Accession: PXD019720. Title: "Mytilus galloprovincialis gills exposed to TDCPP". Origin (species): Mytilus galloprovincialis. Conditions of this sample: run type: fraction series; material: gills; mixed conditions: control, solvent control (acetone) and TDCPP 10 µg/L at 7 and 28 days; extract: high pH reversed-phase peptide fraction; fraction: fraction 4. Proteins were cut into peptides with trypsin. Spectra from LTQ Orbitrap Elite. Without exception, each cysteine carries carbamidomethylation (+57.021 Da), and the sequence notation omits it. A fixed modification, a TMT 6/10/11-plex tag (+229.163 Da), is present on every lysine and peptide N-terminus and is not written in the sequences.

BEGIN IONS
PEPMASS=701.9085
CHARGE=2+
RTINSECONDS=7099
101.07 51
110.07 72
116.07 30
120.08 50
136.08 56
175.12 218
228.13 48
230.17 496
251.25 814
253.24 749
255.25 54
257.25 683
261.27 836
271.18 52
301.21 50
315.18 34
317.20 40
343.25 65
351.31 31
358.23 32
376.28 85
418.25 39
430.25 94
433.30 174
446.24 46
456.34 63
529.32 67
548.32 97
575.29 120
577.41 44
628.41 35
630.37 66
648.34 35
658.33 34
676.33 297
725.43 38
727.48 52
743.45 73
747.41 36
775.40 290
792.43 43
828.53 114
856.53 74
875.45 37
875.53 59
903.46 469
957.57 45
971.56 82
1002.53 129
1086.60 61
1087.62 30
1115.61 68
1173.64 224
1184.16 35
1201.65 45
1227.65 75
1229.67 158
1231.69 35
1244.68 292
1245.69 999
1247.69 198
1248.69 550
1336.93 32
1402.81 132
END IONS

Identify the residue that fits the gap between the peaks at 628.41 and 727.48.
Taking the difference yields 99.07, in agreement with valine (V), residue mass 99.07.

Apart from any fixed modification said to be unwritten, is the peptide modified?
No reportable modification.

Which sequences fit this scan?
SEETVQVLLR
Confidence in the match: 99%

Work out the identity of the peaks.
- y1, 175.12
- y5, 628.41
- y6, 727.48
- y7, 828.53
- y8, 957.57
- y9, 1086.60
- b1, 317.20
- b2, 446.24
- b3, 575.29
- b4, 676.33
- b5, 775.40
- b6, 903.46
- b7, 1002.53
- b8, 1115.61
- y2-NH3, 271.18
- b4-H2O, 658.33
- a2, 418.25
- a4, 648.34
- a5, 747.41
- a8, 1087.62
- precursor, 1402.81
- imm(Q), 101.07
- tag ion, 230.17

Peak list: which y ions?
y1, y5, y6, y7, y8 and y9.